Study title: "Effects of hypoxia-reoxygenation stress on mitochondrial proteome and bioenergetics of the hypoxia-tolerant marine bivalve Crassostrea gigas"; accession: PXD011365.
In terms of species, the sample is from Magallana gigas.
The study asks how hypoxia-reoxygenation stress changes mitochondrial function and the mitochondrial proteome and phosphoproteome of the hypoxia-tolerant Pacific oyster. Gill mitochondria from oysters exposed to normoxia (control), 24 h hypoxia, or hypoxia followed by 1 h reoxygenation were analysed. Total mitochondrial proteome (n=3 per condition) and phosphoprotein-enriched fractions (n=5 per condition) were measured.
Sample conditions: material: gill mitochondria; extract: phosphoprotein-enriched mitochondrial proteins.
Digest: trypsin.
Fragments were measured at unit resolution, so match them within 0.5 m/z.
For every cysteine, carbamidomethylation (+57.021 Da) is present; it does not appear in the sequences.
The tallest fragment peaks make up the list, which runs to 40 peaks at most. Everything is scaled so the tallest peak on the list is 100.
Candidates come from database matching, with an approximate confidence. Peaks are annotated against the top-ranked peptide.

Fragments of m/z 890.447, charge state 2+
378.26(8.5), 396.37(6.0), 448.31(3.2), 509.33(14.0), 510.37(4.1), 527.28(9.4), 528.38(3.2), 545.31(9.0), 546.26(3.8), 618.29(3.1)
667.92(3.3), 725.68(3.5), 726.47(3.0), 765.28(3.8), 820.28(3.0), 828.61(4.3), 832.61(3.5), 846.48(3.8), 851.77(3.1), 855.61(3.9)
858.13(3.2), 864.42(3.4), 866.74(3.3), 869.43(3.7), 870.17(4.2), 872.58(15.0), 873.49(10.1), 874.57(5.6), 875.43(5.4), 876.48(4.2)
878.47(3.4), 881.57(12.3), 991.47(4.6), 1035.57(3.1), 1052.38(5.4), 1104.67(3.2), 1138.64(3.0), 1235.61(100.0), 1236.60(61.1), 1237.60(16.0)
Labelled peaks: y4 at 448.31; y9 at 991.47; y10 +F at 1138.64; y11 +P at 1235.61; y11 2+ at 618.29; y12 2+ +V at 667.92; b6 at 545.31; b6-H2O at 527.28; b9-H2O or y8-H2O at 872.58; prec-H2O 2+ at 881.57; b6-H2O isotope at 528.38; b6 isotope at 546.26; y11 isotope at 1236.60
Assignment: ASSLSVPFTSNQIESGR
Probability: 0.90
Calculated monoisotopic mass: 1778.8799 Da
Backbone bonds with an ion: 5 of 16
Observed mass: 1778.879 Da
Residues whose order the peaks leave open: A1-S5, T9-I13, E14-R17